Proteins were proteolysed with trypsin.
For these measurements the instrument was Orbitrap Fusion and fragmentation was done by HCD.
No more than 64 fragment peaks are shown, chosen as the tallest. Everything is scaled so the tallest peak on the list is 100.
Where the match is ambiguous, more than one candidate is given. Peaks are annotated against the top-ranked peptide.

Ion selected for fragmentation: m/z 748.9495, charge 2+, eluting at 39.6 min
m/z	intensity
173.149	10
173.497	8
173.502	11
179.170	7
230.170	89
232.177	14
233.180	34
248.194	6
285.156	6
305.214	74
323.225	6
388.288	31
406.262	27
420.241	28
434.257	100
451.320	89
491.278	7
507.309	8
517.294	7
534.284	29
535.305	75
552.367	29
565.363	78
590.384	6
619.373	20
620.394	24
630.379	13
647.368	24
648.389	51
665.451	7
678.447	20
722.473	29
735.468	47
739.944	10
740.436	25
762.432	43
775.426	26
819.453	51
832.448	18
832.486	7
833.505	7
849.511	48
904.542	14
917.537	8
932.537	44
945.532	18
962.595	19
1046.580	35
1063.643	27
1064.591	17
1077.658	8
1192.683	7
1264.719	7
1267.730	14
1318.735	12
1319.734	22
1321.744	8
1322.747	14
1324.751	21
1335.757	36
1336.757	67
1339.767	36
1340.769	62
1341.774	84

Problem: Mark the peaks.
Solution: y1 +K[TMTpro] 451.320 | y2 +N 565.363 | y3 +L 678.447 | y4 +G 735.468 | y5 +N 849.511 | y6 +I 962.595 | y7 +T 1063.643 | b1 +[TMTpro]-E 434.257 | b2 +T 535.305 | b3 +I 648.389 | b4 +N 762.432 | b5 +G 819.453 | b6 +L 932.537 | b7 +N 1046.580 | y5-NH3 832.486 | b2-H2O 517.294 | b3-H2O 630.379 | a1 406.262 | a2 507.309 | a3 620.394 | a6 904.542 | precursor-H2O++ 739.944 | precursor-NH3++ 740.436 | int ING 285.156 | tag ion 305.214

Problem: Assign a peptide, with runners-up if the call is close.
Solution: [TMTpro]-ETINGLNK[TMTpro] (secure)

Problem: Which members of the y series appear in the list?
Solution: y1, y2, y3, y4, y5, y6 and y7.

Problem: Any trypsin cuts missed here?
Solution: Zero.

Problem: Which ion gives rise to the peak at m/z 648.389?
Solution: m/z 648.389 is due to b3, that is, the first 3 residues (ETI), charge 1+.

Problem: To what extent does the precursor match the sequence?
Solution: Theory gives m/z 748.9500; the error is then -0.7 ppm.